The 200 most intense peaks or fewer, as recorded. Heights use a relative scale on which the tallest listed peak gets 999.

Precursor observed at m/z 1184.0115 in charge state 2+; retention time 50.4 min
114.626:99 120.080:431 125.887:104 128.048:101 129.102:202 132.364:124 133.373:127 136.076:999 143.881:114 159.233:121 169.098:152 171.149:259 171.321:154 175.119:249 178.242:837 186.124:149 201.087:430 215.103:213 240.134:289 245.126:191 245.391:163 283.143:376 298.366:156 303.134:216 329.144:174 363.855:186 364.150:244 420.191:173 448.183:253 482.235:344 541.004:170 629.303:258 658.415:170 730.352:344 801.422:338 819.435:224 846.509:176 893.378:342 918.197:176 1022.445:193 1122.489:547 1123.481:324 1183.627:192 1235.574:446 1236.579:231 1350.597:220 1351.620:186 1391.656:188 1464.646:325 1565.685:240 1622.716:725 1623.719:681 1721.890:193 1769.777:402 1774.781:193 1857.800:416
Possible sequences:
- AEYFSFGTNDLTQM(+31.99)TFGYSR - very likely, 90%
PTMs: dioxidation on M14 | Calculated mass: 2366.0161 Da | Precursor error: -3.2 ppm | Bond coverage: 14 of 19
Ions assigned:
136.076  immonium Y
1622.716  y14
1623.719  y14 iso1
1122.489  y9
1235.574  y10
120.080  immonium F
201.087  b2
1769.777  y15
730.352  y6
482.235  y4
893.378  y7
1464.646  y12
629.303  y5
175.119  y1
364.150  b3
1565.685  y13
1236.579  y10 iso1
1350.597  y11
245.126  y2-NH3

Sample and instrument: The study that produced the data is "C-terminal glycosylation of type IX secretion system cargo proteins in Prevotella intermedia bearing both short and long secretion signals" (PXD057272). The specimen is from Prevotella intermedia ATCC 25611 = DSM 20706. Recorded for this sample: strain: ATCC 25611; medium: brain-heart infusion and tryptic soy broth with hemin, vitamin K and cysteine; time: 24 h growth. The enzyme used for digestion was trypsin. Which instrument? Orbitrap Fusion Lumos.